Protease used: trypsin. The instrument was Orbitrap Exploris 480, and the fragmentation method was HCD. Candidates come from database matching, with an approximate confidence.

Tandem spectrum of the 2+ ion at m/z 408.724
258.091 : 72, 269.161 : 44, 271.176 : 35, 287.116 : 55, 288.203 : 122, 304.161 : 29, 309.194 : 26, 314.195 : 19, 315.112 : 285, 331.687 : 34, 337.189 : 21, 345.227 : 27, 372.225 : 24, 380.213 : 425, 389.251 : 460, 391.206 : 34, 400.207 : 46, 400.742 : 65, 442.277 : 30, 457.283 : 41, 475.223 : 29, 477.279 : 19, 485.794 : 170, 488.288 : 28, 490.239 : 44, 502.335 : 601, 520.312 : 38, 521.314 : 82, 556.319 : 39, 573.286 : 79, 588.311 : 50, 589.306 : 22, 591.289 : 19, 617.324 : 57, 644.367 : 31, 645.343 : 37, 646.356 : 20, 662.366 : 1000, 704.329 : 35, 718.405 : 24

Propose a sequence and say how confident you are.
#1 GPC[Carbamidomethyl]ITIR | confident

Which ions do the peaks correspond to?
258.091,int. PC[Carbamidomethyl]
271.176,y2-17
287.116,a3
288.203,y2
315.112,b3
331.687,y5(2+)
372.225,y3-17
380.213,y6(2+)
389.251,y3
400.207,parent-17(2+)
502.335,y4
645.343,y5-17
662.366,y5

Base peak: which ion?
The ion y5 accounts for m/z 662.366: the last 5 residues (CITIR), charge 1+.